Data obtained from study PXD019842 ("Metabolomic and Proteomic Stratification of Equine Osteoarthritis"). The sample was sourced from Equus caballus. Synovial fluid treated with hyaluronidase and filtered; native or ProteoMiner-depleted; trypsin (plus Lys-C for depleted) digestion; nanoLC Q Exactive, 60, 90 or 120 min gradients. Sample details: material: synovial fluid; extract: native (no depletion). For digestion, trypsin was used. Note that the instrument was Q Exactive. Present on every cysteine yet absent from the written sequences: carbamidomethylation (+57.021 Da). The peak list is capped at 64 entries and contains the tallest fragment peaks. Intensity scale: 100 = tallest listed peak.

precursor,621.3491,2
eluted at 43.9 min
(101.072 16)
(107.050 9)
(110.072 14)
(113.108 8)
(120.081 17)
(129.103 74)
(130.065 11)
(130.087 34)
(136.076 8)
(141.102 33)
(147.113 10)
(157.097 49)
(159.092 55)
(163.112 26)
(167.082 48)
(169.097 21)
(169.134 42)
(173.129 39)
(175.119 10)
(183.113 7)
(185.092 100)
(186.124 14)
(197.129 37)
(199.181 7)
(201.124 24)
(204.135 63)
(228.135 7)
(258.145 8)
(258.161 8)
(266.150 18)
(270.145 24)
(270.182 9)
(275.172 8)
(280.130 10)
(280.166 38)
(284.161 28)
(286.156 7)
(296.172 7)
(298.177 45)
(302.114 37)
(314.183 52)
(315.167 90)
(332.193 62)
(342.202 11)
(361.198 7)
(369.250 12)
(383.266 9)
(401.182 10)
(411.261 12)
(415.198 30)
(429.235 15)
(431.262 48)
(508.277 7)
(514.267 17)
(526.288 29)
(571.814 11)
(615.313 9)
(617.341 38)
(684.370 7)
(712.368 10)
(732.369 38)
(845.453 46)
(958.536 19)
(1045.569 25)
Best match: not identified
Precursor neutral mass: 1240.684 Da